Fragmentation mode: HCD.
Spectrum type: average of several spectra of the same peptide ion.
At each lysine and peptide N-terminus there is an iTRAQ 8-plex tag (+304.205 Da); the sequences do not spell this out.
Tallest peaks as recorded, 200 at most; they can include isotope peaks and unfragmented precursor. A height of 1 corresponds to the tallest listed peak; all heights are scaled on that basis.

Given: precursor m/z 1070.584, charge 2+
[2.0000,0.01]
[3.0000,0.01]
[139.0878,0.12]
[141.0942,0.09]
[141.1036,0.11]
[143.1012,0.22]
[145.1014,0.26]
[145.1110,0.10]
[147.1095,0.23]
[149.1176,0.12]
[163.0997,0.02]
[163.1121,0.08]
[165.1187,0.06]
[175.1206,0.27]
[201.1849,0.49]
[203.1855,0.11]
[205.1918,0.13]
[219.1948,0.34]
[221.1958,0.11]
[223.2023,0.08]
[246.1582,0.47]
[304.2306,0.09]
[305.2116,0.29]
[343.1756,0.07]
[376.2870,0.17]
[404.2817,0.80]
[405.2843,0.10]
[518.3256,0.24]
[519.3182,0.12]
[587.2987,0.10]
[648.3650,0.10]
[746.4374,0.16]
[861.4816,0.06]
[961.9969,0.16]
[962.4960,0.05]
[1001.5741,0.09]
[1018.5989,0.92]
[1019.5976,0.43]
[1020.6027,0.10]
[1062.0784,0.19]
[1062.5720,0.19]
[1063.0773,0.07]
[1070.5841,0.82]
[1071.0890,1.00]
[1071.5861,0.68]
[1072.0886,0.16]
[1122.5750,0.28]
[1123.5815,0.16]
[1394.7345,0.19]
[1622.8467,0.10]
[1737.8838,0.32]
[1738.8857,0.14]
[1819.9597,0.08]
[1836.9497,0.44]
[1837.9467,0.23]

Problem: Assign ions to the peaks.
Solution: y1 = 175.1206, y2 = 246.1582, y6 = 1018.5989, y9 = 1394.7345, y11 = 1622.8467, b1 = 404.2817, b2 = 518.3256, b4 = 746.4374, b7 = 1122.5750, y3-NH3 = 343.1756, y6-NH3 = 1001.5741, a1 = 376.2870, prec-NH3++ = 1062.0784, prec++ = 1070.5841, intact tag = 305.2116, b1 M+1 = 405.2843, y6 M+1 = 1019.5976, y6 M+2 = 1020.6027, prec-NH3++ M+1 = 1062.5720, prec-NH3++ M+2 = 1063.0773, prec++ M+1 = 1071.0890, prec++ M+2 = 1071.5861, prec++ M+3 = 1072.0886, b7 M+1 = 1123.5815

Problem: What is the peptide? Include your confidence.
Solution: VNEVNFDKPENAR
Confidence in the match: 99%

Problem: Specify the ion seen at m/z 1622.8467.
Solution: The ion observed at m/z 1622.8467 is y11. It represents the last 11 residues (EVNFDKPENAR), charge 1+.

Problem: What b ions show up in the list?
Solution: b1, b2, b4 and b7.